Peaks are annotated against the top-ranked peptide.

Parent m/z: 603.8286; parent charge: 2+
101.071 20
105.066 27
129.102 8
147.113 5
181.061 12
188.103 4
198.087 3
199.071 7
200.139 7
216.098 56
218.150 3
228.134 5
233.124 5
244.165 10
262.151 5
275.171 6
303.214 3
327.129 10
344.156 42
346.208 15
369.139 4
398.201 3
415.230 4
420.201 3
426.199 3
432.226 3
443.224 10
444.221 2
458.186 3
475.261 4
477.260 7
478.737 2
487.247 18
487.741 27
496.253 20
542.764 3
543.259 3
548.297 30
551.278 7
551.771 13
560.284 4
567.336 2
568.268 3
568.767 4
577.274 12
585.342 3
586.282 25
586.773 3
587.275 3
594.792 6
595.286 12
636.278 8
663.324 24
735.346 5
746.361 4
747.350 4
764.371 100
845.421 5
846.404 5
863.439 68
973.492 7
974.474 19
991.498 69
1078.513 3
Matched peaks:
ion	m/z
y1	147.11
b8	973.49
y1-H2O	129.10
y4-H2O	415.23
b8-NH3^2	478.74
immonium Q	101.07
Peptide candidates: {"RHPHVFAQSK": "tentative"}
Precursor neutral mass: 1205.643 Da

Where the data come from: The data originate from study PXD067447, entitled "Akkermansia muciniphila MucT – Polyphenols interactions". Species of origin: Akkermansia muciniphila ATCC BAA-835. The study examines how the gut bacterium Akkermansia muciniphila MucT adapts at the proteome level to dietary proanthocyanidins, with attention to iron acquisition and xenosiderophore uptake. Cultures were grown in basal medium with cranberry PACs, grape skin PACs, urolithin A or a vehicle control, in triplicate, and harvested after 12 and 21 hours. Recorded for this sample: strain: MucT (ATCC BAA-835); material: cells; medium: basal medium; treatment: vehicle control; time: 12 h. Protease used: trypsin. Fragmentation: HCD; instrument: Orbitrap Exploris 480.